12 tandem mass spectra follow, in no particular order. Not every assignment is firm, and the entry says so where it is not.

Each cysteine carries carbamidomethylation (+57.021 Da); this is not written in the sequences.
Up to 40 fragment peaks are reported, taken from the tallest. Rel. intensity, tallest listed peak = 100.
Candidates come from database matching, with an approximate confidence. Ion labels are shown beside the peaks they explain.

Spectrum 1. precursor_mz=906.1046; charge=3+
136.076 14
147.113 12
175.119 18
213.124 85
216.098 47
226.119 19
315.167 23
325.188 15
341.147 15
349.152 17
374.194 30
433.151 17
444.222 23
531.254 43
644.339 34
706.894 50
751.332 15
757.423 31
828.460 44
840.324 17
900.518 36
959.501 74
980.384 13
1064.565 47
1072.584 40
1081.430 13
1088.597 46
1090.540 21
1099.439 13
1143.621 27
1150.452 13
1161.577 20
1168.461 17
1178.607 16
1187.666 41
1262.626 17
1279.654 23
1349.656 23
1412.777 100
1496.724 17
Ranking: no reliable match
Measured neutral mass: 2715.292 Da

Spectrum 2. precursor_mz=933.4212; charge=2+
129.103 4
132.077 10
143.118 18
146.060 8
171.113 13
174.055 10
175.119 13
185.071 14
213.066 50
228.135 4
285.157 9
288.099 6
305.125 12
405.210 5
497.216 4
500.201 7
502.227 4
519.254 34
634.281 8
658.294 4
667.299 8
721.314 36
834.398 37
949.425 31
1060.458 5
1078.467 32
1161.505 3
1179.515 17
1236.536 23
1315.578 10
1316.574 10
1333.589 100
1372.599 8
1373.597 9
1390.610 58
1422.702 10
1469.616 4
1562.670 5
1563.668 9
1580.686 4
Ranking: unassigned
Measured neutral mass: 1864.828 Da

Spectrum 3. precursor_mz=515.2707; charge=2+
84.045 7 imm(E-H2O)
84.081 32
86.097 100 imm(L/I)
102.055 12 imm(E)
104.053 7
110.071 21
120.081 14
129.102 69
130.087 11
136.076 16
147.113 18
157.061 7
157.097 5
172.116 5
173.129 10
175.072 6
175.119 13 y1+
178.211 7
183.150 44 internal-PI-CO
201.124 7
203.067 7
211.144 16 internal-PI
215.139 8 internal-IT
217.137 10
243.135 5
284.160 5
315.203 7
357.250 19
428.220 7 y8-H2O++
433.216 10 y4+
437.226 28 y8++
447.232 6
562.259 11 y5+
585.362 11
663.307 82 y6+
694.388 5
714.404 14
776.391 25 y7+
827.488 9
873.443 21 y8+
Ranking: {"[Acetyl]-IPITESNGR picked at isotope +1": 0.90}
Chemical formula: C43H73N13O16 | Calculated mass: 1027.5298 Da | Share of listed intensity explained: 53% | Measured neutral mass: 1028.527 Da (M+1 peak)

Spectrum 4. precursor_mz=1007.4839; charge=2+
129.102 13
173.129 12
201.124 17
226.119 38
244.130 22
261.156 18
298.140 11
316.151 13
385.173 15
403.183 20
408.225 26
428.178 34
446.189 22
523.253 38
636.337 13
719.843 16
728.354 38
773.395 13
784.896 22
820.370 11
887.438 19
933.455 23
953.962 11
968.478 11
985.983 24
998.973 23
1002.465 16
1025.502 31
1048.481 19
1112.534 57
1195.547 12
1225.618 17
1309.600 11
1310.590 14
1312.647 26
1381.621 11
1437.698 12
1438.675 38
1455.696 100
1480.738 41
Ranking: unassigned
Measured neutral mass: 2012.953 Da

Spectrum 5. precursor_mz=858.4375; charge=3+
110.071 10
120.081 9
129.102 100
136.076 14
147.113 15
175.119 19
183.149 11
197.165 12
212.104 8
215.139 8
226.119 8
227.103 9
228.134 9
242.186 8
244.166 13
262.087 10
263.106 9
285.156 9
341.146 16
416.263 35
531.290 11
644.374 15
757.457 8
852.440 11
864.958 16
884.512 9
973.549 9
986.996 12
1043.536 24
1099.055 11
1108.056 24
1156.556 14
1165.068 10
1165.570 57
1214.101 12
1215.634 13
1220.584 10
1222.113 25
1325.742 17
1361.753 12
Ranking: unassigned
Measured neutral mass: 2572.291 Da

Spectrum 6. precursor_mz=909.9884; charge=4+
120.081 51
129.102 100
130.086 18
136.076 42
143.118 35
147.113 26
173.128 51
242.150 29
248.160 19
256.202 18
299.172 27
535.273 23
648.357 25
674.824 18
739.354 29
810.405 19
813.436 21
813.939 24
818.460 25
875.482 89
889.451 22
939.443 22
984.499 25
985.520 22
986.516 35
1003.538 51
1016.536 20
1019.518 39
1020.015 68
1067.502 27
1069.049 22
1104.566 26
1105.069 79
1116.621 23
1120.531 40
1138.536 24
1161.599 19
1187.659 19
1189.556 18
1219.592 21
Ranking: no confident match
Measured neutral mass: 3635.924 Da

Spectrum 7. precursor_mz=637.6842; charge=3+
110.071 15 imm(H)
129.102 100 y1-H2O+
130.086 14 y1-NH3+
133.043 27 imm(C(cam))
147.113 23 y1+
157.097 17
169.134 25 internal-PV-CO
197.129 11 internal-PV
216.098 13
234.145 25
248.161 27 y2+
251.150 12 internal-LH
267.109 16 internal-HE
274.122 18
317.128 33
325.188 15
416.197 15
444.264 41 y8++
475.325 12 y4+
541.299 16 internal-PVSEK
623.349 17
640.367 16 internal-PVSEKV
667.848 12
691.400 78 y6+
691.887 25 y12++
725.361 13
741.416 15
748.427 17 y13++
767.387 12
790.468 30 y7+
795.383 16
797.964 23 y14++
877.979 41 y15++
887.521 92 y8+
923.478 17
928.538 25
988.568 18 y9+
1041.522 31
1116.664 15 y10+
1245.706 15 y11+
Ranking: {"[Acetyl]-LCVLHEKTPVSEKVTK picked at isotope +1": 0.99}
Chemical formula: C84H144N22O26S | Calculated mass: 1909.0343 Da | Share of listed intensity explained: 71% | Measured neutral mass: 1910.031 Da (M+1 peak)

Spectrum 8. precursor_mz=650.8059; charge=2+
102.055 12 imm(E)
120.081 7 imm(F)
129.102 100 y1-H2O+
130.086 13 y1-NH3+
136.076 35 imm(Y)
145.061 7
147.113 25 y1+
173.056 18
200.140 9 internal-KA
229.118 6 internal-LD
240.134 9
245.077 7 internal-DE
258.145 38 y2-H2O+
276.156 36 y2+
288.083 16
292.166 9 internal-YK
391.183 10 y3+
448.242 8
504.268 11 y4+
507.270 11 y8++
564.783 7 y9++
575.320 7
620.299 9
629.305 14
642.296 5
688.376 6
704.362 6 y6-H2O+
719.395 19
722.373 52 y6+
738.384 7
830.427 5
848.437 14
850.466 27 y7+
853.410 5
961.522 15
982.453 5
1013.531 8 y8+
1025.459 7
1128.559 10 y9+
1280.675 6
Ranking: {"[Acetyl]-EDYKAFLDEK picked at isotope +1": 0.90}
Chemical formula: C59H86N12O21 | Calculated mass: 1298.6030 Da | Share of listed intensity explained: 70% | Measured neutral mass: 1299.597 Da (M+1 peak)

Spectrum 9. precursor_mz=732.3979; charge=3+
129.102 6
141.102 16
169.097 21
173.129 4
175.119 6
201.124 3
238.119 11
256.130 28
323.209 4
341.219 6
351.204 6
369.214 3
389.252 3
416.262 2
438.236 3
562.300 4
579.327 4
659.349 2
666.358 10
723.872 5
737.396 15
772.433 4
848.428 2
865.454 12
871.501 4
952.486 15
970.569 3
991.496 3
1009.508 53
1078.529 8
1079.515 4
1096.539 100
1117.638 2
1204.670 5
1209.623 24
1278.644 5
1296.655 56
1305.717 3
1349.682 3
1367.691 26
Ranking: no reliable match
Measured neutral mass: 2194.172 Da

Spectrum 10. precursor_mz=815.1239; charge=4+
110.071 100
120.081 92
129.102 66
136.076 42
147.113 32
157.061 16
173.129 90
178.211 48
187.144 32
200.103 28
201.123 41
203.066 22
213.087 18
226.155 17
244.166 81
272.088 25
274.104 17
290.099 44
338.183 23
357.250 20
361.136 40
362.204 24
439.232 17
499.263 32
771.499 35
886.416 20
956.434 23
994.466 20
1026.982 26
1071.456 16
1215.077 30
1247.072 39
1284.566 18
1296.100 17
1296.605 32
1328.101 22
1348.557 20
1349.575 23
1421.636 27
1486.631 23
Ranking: not identified
Measured neutral mass: 3256.466 Da

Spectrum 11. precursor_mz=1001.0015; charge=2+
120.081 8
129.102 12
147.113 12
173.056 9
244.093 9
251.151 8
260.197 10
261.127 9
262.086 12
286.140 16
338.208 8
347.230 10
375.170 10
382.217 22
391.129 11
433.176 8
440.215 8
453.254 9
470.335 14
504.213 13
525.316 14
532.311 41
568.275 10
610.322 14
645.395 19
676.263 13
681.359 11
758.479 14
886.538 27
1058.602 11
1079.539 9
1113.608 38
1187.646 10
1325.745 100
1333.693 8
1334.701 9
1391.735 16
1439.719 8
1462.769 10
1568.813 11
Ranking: no confident match
Measured neutral mass: 1999.988 Da

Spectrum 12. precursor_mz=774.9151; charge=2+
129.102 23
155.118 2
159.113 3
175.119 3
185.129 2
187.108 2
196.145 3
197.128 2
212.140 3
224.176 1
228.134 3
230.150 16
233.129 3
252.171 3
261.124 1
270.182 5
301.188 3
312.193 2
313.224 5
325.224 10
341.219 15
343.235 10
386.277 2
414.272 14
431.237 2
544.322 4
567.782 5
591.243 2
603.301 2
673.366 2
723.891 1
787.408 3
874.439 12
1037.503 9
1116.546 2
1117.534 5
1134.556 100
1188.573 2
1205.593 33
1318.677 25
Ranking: none found
Measured neutral mass: 1547.816 Da

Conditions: Source organism: Borreliella burgdorferi. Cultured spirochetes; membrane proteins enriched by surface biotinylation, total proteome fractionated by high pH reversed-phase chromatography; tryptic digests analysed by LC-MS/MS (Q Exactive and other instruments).